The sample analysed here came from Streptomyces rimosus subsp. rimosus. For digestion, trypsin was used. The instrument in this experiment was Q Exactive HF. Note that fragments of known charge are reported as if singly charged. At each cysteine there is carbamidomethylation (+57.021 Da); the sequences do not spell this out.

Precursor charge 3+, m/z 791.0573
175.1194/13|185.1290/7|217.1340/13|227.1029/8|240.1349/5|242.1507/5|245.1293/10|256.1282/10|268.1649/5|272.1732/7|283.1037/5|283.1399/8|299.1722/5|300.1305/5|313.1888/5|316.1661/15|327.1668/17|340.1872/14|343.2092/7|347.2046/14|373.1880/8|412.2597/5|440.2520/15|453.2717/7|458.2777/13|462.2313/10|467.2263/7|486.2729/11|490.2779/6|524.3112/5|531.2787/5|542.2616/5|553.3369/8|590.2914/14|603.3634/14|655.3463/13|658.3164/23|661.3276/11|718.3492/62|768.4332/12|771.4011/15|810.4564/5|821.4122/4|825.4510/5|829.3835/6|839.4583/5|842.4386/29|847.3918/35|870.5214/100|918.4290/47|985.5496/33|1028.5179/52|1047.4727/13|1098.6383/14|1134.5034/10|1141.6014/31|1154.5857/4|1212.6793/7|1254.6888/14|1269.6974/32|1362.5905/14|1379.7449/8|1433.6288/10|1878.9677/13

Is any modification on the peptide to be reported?
No.

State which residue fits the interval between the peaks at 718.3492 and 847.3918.
The step is 129.0426; glutamate (E) has residue mass 129.0426 and matches it.

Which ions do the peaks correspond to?
y1+ = 175.1194; y3+ = 347.2046; y4+ = 462.2313; y5+ = 590.2914; y6+ = 661.3276; y7+ = 718.3492; y8+ = 847.3918; y9+ = 918.4290; y10+ = 1047.4727; y11+ = 1134.5034; y14+ = 1362.5905; y15+ = 1433.6288; b3+ = 268.1649; b5+ = 486.2729; b8+ = 825.4510; y8-H2O+ = 829.3835; a5+ = 458.2777; internal-LAG = 242.1507; internal-LAGG = 299.1722; internal-AGGN = 300.1305; internal-PFA = 316.1661; internal-PEL = 340.1872; internal-PELL = 453.2717; internal-PELLA = 524.3112; internal-PFAPE = 542.2616; internal-PFAPEL = 655.3463

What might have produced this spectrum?
GLPFAPELLAGGNSEAEGAQDATR
Reliability: very high
Next best: n/a

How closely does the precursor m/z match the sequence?
Expected m/z 791.0557; deviation +2.1 ppm.

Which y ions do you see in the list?
y1, y3, y4, y5, y6, y7, y8, y9, y10, y11, y14 and y15.